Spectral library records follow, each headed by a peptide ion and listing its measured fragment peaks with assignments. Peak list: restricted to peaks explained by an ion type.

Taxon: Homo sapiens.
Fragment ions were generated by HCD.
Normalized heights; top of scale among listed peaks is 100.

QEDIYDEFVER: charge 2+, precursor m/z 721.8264
(101.071,17%) <a_1>,(102.055,11%) <imm. E>,(112.087,6%) <imm. R-NH3>,(120.081,59%) <imm. F>,(136.076,37%) <imm. Y>,
(158.092,5%) <y_1-NH3>,(175.119,62%) <y_1>,(201.124,70%) <int(DI-CO)>,(229.118,24%) <int(DI)>,(230.114,21%) <a_2>,
(240.098,26%) <b_2-H2O>,(241.082,39%) <b_2-NH3>,(245.077,14%) <int(ED)>,(251.103,3%) <int(YD-CO)>,(258.109,14%) <b_2>,
(279.098,10%) <int(YD)>,(287.135,11%) <y_2-NH3>,(304.162,15%) <y_2>,(355.125,64%) <b_3-H2O>,(356.107,35%) <b_3-NH3>,
(373.134,16%) <b_3>,(376.188,3%) <int(EFV)>,(386.204,6%) <y_3-NH3>,(403.233,13%) <y_3>,(408.141,11%) <int(YDE)>,
(468.210,11%) <b_4-H2O>,(469.199,6%) <b_4-NH3>,(491.213,5%) <int(DEFV)>,(550.298,33%) <y_4>,(555.213,5%) <int(YDEF)>,
(661.334,14%) <y_5-H2O>,(679.342,80%) <y_5>,(712.820,17%) <precursor-H2O^2+>,(746.300,8%) <b_6-H2O>,(794.369,62%) <y_6>,
(957.433,100%) <y_7>,(1070.520,21%) <y_8>,(1185.547,34%) <y_9>
Conf.: high, 99%

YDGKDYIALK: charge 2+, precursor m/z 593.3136
(129.102,100%) <y_1-H2O>,(130.086,39%) <y_1-NH3>,(136.076,92%) <imm. Y>,(147.113,68%) <y_1>,(186.124,22%) <int(GK)>,
(251.103,29%) <a_2>,(260.197,36%) <y_2>,(279.097,35%) <b_2>,(301.150,10%) <int(DGK)>,(331.233,32%) <y_3>,
(392.183,16%) <int(DYI)>,(444.315,10%) <y_4>,(454.266,79%) <y_8^2+>,(463.220,15%) <int(DYIA)>,(511.780,43%) <y_9^2+>,
(561.227,8%) <b_5-H2O>,(579.240,15%) <b_5>,(584.303,15%) <precursor-H2O^2+>,(607.381,20%) <y_5>,(722.409,72%) <y_6>,
(742.305,13%) <b_6>,(850.496,9%) <y_7>,(855.386,17%) <b_7>,(907.525,44%) <y_8>,(926.424,31%) <b_8>,
(1022.555,26%) <y_9>,(1039.507,10%) <b_9>
Conf.: high, 99%

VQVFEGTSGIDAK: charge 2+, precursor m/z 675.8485
(101.071,11%) <imm. Q>,(102.056,11%) <imm. E>,(120.081,31%) <imm. F>,(129.103,39%) <y_1-H2O>,(130.086,9%) <y_1-NH3>,
(143.118,4%) <int(GI-CO)>,(147.113,16%) <y_1>,(171.113,5%) <int(GI)>,(200.140,16%) <a_2>,(211.108,29%) <b_2-NH3>,
(218.150,18%) <y_2>,(219.150,7%) <int(VF-CO)>,(228.134,100%) <b_2>,(247.145,5%) <int(VF)>,(249.123,5%) <int(FE-CO)>,
(277.119,11%) <int(FE)>,(327.203,14%) <b_3>,(333.178,16%) <y_3>,(373.174,5%) <int(SGID)>,(446.264,4%) <y_4>,
(503.287,8%) <y_5>,(590.316,13%) <y_6>,(691.365,7%) <y_7>,(748.384,20%) <y_8>,(859.414,6%) <y_9-H2O>,
(877.427,11%) <y_9>,(1024.491,19%) <y_10>,(1123.569,10%) <y_11>
Conf.: high, 99%

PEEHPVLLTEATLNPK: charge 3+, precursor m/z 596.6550
(102.055,32%) <imm. E>,(110.071,31%) <imm. H>,(129.102,19%) <y_1-H2O>,(227.102,16%) <b_2>,(244.166,27%) <y_2>,
(295.632,15%) <b_5^2+>,(302.133,14%) <int(TEA)>,(310.212,23%) <int(PVL)>,(325.187,82%) <int(LNP)>,(345.164,95%) <b_6^2+>,
(356.144,17%) <b_3>,(358.209,17%) <y_3>,(401.708,76%) <b_7^2+>,(465.209,31%) <a_4>,(493.204,100%) <b_4>,
(499.768,32%) <b_9-H2O^2+>,(590.252,14%) <b_5>,(639.383,31%) <y_12-H2O^2+>,(661.327,15%) <a_6>,(689.323,61%) <b_6>,
(774.418,20%) <a_7>,(802.410,72%) <b_7>,(873.480,37%) <y_8>,(915.494,28%) <b_8>,(986.567,13%) <y_9>,
(998.531,18%) <b_9-H2O>
Conf.: high, 99%

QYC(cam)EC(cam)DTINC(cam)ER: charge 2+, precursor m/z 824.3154
(101.072,18%) <a_1>,(102.055,29%) <imm. E>,(112.087,12%) <imm. R-NH3>,(133.043,100%) <imm. C(cam)>,(136.076,48%) <imm. Y>,
(175.119,61%) <y_1>,(199.071,45%) <int(DT-H2O)>,(217.082,5%) <int(DT)>,(262.086,20%) <int(C(cam)E-CO)>,(264.134,66%) <a_2>,
(272.070,14%) <int(C(cam)E-H2O)>,(274.120,33%) <b_2-H2O>,(275.102,16%) <b_2-NH3>,(290.082,42%) <int(C(cam)E)>,(292.131,24%) <b_2>,
(304.163,14%) <y_2>,(359.103,7%) <int(C(cam)DT-H2O)>,(377.114,7%) <int(C(cam)DT)>,(434.149,16%) <b_3-H2O>,(435.134,56%) <b_3-NH3>,
(447.166,14%) <y_3-NH3>,(450.111,5%) <int(C(cam)EC(cam))>,(452.161,7%) <b_3>,(464.194,35%) <y_3>,(561.210,23%) <y_4-NH3>,
(563.195,14%) <b_4-H2O>,(564.179,7%) <b_4-NH3>,(578.235,83%) <y_4>,(691.315,41%) <y_5>,(792.366,94%) <y_6>,
(815.311,28%) <precursor-H2O^2+>,(907.395,48%) <y_7>,(1050.393,5%) <y_8-NH3>,(1067.426,53%) <y_8>,(1178.452,13%) <y_9-H2O>,
(1196.477,33%) <y_9>,(1339.466,5%) <y_10-NH3>,(1356.500,41%) <y_10>
Conf.: high, 99%

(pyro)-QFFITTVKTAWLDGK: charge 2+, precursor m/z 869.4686
(101.071,8%) <imm. Q>,(120.081,100%) <imm. F>,(129.102,65%) <y_1-H2O>,(130.086,5%) <y_1-NH3>,(147.113,7%) <y_1>,
(159.091,18%) <imm. W>,(186.123,7%) <y_2-H2O>,(187.108,5%) <y_2-NH3>,(197.129,6%) <int(IT-H2O)>,(201.123,6%) <int(TV)>,
(204.134,27%) <y_2>,(215.138,10%) <int(IT)>,(229.118,4%) <int(LD)>,(319.161,12%) <y_3>,(359.171,5%) <int(TAW)>,
(378.180,5%) <a_3>,(406.174,21%) <b_3>,(432.246,7%) <y_4>,(491.264,9%) <a_4>,(519.261,8%) <b_4>,
(602.288,7%) <b_5-H2O>,(618.323,9%) <y_5>,(620.305,7%) <b_5>,(689.363,6%) <y_6>,(703.341,7%) <b_6-H2O>,
(772.399,4%) <y_7-H2O>,(790.405,10%) <y_7>,(918.504,11%) <y_8>,(1017.571,5%) <y_9>,(1118.607,5%) <y_10>,
(1219.673,7%) <y_11>
Conf.: high, 99%